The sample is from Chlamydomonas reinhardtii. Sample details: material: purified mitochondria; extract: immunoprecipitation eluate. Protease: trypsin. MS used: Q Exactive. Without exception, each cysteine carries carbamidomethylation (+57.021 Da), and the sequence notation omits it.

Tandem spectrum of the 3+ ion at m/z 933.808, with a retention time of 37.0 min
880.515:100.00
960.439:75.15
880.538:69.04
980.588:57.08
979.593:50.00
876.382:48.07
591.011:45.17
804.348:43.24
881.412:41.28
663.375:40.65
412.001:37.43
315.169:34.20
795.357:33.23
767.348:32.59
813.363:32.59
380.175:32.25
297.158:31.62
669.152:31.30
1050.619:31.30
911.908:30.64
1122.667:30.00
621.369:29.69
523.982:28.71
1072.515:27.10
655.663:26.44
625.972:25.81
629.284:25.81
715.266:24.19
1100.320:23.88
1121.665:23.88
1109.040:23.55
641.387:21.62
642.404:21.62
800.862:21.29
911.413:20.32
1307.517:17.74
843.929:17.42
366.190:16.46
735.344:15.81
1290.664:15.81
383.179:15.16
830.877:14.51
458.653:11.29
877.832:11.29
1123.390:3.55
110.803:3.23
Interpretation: AGGGHAAGEEAAAAGPSSASAAAVPAAPAAALAK
Estimated confidence: weak, 60%
Other contenders: anything else - weak, 40%
Measured neutral mass: 2798.402 Da
Ion assignments:
| m/z | ion |
|---|---|
| 641.387 | y7 |
| 880.515 | y10 |
| 979.593 | y11 |
| 1050.619 | y12 |
| 1121.665 | y13 |
| 380.175 | b5 |
| 804.348 | b20++ |
| 960.439 | b24++ |
| 629.284 | b16-H2O++ |
| 795.357 | b20-H2O++ |
| 830.877 | b21-H2O++ |
| 980.588 | y11 iso1 |
| 1122.667 | y13 iso1 |